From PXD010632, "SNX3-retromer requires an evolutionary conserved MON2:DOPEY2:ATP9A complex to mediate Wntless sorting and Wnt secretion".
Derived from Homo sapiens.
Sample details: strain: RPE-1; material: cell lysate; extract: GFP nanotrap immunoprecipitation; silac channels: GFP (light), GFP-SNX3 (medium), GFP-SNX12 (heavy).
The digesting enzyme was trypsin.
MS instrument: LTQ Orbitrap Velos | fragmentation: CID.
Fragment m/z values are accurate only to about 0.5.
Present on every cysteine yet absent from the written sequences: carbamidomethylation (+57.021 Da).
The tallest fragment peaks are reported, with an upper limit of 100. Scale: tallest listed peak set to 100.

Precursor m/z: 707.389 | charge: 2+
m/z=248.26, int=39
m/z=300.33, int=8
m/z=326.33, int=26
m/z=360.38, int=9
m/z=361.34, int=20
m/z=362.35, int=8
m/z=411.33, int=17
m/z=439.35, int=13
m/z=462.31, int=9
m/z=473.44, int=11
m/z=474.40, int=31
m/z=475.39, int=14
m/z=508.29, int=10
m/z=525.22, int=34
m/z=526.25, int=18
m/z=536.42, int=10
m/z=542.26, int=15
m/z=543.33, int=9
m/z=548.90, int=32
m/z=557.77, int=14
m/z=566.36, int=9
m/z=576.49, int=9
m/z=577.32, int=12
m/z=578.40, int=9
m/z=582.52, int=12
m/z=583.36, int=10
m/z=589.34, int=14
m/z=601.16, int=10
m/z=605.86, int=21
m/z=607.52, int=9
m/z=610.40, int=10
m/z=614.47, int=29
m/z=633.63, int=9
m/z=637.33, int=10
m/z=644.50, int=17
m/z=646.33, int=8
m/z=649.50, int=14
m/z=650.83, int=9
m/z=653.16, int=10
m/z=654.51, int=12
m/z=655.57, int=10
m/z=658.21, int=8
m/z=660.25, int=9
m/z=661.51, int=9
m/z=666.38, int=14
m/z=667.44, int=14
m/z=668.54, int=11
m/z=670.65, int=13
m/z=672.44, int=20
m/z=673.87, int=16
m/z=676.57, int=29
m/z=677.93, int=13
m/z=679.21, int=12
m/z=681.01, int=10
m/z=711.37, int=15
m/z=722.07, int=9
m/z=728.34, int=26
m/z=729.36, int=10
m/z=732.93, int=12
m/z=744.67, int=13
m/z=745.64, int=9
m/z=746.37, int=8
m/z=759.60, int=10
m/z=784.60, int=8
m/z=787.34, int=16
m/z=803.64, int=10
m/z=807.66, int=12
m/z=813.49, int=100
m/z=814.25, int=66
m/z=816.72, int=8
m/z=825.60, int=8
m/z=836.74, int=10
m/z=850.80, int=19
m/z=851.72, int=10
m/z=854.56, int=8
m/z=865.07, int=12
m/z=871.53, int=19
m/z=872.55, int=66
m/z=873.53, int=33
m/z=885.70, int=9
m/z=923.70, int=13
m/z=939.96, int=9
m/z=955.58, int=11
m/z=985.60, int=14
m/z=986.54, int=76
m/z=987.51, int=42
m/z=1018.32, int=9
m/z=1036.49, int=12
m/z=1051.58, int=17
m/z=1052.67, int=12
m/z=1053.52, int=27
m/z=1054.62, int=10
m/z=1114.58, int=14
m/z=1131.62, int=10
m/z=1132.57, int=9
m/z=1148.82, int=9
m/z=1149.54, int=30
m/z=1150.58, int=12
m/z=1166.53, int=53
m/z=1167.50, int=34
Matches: {"GELQNWPDLLPK[Label:2H(4)]": 0.99}
Formula: C65H96[2H]4N16O19
Monoisotopic mass: 1412.7602 Da
Share of listed intensity explained: 36%
Backbone bonds with an ion: 8 of 11
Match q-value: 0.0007
Source protein: Transportin-1 (TNPO1, Q92973)
Protein's organism: Homo sapiens
Residues the ladder does not order: G1-L3, P11-K12
Annotated peaks: y2 at 248.26 | b3 at 300.33 | y3 at 361.34 | y4 at 474.40 | b5-NH3 at 525.22 | b5 at 542.26 | y5 at 589.34 | b6-NH3 at 711.37 | b6 at 728.34 | b6 isotope at 729.36 | y7-H2O at 854.56 | y7 at 872.55 | y7 isotope at 873.53 | y8 at 986.54 | y8 isotope at 987.51 | b9-NH3 at 1036.49 | b9 at 1053.52 | b9 isotope at 1054.62 | y9 at 1114.58 | b10-NH3 at 1149.54 | b10-NH3 isotope at 1150.58 | b10 at 1166.53 | b10 isotope at 1167.50